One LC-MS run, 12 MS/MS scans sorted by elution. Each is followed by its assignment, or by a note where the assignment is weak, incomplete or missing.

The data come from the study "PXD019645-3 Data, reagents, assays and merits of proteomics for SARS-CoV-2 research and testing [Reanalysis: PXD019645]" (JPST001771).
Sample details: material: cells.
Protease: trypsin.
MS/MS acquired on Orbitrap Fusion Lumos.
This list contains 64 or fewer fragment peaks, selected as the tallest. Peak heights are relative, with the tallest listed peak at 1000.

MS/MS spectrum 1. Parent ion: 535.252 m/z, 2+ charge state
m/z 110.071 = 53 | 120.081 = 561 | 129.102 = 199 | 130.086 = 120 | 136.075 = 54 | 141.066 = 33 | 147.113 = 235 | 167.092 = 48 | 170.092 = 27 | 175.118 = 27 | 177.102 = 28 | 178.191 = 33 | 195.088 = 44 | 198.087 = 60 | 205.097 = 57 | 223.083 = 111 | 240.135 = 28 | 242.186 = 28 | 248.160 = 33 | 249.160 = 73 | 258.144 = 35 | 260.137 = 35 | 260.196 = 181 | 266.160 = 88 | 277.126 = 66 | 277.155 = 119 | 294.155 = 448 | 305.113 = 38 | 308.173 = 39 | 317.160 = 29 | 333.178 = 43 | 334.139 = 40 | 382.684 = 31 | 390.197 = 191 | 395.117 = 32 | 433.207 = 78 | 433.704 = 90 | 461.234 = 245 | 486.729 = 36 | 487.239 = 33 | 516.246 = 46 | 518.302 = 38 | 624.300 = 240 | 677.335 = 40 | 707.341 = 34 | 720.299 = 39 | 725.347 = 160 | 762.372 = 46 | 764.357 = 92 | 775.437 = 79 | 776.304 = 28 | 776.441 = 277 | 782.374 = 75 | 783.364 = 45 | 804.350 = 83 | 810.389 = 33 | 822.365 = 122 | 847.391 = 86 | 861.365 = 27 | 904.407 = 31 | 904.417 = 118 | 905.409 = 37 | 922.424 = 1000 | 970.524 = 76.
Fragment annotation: no assignments
What it could be: none found
Observed mass: 1068.489 Da

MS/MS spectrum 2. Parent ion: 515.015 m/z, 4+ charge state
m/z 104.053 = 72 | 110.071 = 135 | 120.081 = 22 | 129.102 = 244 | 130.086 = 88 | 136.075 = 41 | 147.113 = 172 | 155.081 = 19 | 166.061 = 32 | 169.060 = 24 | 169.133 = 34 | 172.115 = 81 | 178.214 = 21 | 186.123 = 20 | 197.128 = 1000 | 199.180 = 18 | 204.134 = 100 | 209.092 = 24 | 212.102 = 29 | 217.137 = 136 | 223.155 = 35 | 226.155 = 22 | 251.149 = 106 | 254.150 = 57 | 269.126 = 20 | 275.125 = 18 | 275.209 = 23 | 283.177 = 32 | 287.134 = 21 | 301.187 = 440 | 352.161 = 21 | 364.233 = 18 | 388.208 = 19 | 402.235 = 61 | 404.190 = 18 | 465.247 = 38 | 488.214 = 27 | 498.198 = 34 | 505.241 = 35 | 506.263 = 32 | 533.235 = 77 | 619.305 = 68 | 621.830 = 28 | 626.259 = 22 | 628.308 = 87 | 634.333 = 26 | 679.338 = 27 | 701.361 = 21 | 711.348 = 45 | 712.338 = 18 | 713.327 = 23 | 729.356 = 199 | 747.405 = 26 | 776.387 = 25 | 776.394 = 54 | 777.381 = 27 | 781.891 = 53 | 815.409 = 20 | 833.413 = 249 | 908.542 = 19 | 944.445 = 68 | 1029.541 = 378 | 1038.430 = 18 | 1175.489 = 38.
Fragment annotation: no assignments
What it could be: not identified
Observed mass: 2056.031 Da

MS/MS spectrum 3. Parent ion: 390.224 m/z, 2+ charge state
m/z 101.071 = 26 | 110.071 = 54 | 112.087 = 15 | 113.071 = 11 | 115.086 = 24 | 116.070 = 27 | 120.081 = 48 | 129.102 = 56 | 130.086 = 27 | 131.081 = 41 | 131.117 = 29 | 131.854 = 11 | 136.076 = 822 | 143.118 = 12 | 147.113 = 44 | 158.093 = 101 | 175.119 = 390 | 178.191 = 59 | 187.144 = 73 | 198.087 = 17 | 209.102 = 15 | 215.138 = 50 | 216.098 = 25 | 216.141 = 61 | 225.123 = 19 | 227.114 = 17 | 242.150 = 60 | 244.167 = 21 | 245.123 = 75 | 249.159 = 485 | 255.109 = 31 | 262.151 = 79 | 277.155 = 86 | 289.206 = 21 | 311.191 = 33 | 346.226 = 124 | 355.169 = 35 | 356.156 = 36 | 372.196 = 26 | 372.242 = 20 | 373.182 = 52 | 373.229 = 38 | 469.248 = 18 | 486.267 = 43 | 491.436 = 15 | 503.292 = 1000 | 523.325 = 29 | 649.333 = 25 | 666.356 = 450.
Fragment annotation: no assignments
What it could be: no confident match
Observed mass: 778.433 Da

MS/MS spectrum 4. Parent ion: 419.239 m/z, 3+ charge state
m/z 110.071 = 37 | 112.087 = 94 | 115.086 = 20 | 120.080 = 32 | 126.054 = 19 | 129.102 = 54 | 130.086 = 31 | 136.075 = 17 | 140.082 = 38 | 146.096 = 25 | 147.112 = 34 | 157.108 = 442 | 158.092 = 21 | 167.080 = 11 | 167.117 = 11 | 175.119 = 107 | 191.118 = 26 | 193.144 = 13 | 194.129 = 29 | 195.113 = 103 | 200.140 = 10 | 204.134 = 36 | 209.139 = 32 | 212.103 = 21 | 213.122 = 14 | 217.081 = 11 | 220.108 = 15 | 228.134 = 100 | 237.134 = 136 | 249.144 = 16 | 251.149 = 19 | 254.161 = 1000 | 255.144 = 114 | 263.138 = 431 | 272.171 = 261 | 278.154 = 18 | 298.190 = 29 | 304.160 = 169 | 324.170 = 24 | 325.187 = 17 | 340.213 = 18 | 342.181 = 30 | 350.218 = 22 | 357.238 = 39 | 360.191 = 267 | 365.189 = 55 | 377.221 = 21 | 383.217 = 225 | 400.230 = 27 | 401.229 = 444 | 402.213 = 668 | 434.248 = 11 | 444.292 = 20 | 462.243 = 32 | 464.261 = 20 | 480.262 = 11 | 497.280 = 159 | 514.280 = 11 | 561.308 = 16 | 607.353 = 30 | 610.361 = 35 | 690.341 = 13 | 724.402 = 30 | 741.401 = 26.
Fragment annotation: no assignments
What it could be: no confident match
Observed mass: 1254.695 Da

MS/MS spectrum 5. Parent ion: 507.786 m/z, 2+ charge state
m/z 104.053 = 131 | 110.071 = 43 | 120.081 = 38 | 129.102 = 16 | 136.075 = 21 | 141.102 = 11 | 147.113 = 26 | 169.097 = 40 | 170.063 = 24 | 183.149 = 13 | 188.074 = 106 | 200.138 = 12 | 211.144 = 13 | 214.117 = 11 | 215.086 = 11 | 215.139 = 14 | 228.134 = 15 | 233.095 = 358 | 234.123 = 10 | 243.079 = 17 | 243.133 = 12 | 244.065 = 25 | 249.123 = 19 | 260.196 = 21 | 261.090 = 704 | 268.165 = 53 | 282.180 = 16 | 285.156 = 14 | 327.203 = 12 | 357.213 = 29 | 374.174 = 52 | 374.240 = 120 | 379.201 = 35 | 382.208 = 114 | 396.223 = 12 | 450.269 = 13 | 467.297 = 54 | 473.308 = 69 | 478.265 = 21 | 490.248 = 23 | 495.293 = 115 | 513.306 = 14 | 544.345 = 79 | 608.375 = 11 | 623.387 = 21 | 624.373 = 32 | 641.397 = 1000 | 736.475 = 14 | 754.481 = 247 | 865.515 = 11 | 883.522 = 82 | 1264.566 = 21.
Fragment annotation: y1 +K (147.113), y2 +L (260.196), y3 +N (374.240), y4 +V (473.308), y5 +A (544.345), y6 +P (641.397), y7 +L (754.481), y8 +E (883.522), b2 +ME (261.090), b3 +L (374.174), y1-H2O (129.102), y3-NH3 (357.213), y6-NH3 (624.373), y8-H2O (865.515), b2-H2O (243.079), a2 (233.095), int(PA-CO) (141.102), int(PA) (169.097), int(LP-CO) (183.149), int(NL-CO) (200.138), int(LP) (211.144), int(VN) (214.117), int(EL-CO) (215.139), int(NL) (228.134), int(EL) (243.133), int(PAV) (268.165), int(LPA) (282.180), int(AVN) (285.156), int(VNL) (327.203), int(PAVN) (382.208), int(PAVNL) (495.293), immonium M (104.053)
What it could be:
1) MELPAVNLK | 99%
Mods: none | Formula: C45H79N11O13S | Cleavages seen: 8 of 8 | Observed mass: 1013.557 Da

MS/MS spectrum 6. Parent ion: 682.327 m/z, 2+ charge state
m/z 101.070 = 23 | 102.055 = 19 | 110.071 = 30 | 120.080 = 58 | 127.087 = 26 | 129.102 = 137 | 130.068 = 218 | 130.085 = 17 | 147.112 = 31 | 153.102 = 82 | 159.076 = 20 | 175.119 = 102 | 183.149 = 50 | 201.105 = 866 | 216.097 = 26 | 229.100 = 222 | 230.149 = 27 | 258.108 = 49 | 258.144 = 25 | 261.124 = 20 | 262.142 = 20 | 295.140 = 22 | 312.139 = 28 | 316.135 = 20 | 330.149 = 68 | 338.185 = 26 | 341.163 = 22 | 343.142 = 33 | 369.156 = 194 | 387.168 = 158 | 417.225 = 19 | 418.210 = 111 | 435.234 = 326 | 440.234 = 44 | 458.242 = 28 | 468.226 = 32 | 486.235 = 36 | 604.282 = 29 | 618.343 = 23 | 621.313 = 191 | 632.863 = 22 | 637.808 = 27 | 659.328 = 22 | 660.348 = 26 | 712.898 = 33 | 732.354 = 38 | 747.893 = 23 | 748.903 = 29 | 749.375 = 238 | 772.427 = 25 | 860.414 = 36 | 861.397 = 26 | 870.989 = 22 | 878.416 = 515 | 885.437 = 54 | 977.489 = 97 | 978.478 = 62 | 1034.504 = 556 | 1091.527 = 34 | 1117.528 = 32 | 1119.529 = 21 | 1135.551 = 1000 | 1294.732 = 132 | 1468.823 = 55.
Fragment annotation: no assignments
What it could be: not identified
Observed mass: 1362.639 Da

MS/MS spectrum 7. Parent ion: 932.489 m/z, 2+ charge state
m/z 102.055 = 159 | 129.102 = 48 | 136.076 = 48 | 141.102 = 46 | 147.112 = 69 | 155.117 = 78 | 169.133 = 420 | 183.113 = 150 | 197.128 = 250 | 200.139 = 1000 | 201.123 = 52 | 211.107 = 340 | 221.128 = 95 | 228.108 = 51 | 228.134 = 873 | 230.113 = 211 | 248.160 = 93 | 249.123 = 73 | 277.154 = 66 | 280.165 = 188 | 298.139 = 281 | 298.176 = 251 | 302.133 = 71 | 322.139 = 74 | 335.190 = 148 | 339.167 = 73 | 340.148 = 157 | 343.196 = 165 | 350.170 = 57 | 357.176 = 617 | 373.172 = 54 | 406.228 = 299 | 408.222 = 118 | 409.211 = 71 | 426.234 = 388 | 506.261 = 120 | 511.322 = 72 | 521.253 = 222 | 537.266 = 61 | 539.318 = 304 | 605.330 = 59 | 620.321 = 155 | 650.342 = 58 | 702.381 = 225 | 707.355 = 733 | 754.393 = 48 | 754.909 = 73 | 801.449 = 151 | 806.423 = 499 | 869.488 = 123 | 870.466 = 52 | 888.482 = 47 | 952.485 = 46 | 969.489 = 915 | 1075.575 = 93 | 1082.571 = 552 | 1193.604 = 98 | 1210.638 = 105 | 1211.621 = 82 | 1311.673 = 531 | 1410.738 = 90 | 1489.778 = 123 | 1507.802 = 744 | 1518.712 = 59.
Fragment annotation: y1 +K (147.112), y2 +T (248.160), y3 +S (335.190), y4 +A (406.228), y5 +D (521.253), y6 +V (620.321), y7 +S (707.355), y8 +V (806.423), y9 +Y (969.489), y10 +L (1082.571), y11 +Q (1210.638), y12 +T (1311.673), y13 +V (1410.738), y14 +P (1507.802), y14++ (754.393), b2 +NL (228.134), b3 +E (357.176), y1-H2O (129.102), y11-NH3 (1193.604), y14-H2O (1489.778), b2-NH3 (211.107), b3-H2O (339.167), b3-NH3 (340.148), a2 (200.139), int(PV-CO) (169.133), int(VT-H2O) (183.113), int(PV) (197.128), int(VT) (201.123), int(TQ) (230.113), int(LY) (277.154), int(PVT-H2O) (280.165), int(PVT) (298.176), int(SVD) (302.133), int(TQL) (343.196), int(YVS) (350.170), int(SVDA) (373.172), int(PVTQ) (426.234), int(TQLY) (506.261), int(PVTQL) (539.318), int(PVTQLY) (702.381), immonium E (102.055), immonium Y (136.076)
What it could be:
1) NLEPVTQLYVSVDASTK | 99%
Mods: none | Formula: C82H134N20O29 | Cleavages seen: 15 of 16 | Observed mass: 1862.963 Da

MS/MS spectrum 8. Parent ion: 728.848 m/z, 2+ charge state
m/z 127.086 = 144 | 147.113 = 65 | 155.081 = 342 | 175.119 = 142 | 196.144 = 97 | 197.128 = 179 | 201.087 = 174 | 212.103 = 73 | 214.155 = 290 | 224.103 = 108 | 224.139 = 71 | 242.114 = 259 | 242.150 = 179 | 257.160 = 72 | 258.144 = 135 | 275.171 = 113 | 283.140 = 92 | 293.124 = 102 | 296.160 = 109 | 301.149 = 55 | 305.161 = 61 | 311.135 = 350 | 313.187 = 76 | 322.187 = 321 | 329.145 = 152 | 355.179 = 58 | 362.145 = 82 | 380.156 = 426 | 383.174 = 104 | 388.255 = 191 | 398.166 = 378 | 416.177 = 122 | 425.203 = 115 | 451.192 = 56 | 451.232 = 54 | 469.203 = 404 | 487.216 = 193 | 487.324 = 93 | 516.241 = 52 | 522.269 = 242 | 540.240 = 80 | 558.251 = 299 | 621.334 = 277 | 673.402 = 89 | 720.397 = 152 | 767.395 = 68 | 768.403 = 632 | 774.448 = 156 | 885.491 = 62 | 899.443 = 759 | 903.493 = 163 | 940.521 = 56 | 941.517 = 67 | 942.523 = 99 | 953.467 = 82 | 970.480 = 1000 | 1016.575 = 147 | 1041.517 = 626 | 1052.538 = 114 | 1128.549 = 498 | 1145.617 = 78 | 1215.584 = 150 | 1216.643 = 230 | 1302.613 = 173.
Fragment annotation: no assignments
What it could be: unidentified
Observed mass: 1455.681 Da

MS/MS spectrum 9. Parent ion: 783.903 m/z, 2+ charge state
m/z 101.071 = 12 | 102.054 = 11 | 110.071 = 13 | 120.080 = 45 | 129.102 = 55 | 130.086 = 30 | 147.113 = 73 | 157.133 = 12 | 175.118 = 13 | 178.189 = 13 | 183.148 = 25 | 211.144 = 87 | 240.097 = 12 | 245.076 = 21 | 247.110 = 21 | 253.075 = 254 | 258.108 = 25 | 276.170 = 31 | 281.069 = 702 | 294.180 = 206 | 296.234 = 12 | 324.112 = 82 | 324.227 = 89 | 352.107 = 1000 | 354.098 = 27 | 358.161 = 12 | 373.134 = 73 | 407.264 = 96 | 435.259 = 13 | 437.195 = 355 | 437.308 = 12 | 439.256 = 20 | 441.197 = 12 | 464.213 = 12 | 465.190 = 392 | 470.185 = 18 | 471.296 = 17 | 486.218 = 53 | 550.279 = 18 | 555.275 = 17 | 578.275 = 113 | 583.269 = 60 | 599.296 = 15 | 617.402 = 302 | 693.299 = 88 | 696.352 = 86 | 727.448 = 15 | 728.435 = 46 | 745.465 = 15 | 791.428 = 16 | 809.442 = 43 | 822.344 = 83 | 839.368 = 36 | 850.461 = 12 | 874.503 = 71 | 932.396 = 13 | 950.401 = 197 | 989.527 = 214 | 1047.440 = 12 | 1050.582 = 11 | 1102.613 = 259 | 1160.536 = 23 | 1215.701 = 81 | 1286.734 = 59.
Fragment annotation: no assignments
What it could be: none found
Observed mass: 1565.791 Da

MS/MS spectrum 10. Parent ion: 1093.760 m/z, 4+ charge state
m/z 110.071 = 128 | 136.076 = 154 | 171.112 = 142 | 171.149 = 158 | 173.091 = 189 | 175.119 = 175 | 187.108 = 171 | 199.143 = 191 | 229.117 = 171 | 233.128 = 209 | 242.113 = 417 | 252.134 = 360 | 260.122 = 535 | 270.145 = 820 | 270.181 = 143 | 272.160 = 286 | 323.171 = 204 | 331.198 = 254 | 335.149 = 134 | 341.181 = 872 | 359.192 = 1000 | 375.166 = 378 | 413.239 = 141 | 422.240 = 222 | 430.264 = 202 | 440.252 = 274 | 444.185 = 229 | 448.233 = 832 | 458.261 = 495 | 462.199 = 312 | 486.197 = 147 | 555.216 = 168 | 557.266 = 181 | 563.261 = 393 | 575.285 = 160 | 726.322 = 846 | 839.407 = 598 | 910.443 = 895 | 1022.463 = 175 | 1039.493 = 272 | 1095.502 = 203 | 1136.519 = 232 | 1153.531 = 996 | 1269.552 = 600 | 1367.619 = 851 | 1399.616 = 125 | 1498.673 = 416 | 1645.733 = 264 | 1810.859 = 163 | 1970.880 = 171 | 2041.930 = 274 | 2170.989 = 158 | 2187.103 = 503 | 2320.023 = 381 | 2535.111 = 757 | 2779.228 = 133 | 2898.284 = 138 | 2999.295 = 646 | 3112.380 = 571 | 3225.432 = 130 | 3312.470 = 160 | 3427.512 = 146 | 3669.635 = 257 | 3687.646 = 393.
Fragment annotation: no assignments
What it could be: no peptide assigned
Observed mass: 4371.011 Da

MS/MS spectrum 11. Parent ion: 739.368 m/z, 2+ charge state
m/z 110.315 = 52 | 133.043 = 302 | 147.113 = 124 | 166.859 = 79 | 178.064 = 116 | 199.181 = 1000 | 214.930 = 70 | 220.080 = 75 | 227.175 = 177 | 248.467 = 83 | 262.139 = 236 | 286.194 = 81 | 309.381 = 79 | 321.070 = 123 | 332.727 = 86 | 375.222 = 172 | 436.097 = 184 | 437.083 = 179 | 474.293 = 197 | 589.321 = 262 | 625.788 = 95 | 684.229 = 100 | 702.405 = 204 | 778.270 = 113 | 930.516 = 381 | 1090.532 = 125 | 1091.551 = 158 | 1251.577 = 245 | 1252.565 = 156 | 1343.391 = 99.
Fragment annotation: no assignments
What it could be: unassigned
Observed mass: 1476.721 Da

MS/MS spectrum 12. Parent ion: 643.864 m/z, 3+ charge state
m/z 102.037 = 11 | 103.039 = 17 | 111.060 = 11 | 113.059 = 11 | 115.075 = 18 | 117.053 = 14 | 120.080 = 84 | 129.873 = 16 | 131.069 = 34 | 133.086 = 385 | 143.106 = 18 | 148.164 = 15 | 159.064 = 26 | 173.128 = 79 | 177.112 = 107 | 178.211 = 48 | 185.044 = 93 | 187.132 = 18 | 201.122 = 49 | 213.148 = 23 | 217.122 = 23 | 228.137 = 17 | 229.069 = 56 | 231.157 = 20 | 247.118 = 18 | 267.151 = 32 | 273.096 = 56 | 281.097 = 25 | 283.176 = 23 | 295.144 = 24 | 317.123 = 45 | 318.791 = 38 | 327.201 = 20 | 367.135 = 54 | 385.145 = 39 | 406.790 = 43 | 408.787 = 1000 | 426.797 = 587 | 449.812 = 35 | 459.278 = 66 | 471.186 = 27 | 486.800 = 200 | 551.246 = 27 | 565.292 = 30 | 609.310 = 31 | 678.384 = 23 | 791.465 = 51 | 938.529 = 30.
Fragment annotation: no assignments
What it could be: no peptide assigned
Observed mass: 1928.570 Da